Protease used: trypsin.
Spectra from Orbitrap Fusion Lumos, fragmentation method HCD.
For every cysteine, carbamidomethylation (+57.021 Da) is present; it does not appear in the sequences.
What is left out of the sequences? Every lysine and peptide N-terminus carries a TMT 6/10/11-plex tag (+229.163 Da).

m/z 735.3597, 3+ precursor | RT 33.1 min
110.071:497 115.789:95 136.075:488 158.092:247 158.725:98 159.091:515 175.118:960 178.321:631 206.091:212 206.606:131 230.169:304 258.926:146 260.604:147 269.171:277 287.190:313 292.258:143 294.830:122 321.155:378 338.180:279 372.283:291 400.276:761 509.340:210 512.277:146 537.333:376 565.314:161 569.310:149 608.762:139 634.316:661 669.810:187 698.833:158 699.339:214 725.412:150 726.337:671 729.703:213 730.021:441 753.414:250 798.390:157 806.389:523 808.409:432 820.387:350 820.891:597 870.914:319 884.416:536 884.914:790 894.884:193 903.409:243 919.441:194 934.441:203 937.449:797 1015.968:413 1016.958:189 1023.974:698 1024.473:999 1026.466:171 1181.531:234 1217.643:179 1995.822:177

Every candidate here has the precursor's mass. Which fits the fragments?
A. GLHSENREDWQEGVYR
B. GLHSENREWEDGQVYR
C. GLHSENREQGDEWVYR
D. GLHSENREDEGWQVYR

Answer: D, GLHSENREDEGWQVYR.

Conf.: 0.99
Labelled peaks: 175.118 y1, 937.449 y7, 884.914 b13^2 13C, 400.276 b2, 726.337 y11^2, 634.316 b9^2, 820.891 b12^2 13C, 884.416 b13^2, 159.091 imm W, 110.071 imm H, 136.075 imm Y, 808.409 y6, 321.155 y2-17, 537.333 b3, 820.387 b12^2, 287.190 b1, 230.169 whole tag, 372.283 a2, 338.180 y2, 269.171 b3^2, 753.414 b5, 158.092 y1-17, 1181.531 y9, 699.339 b10^2 13C, 509.340 a3, 919.441 y7-18, 565.314 y4, 698.833 b10^2, 725.412 a5, 512.277 b7^2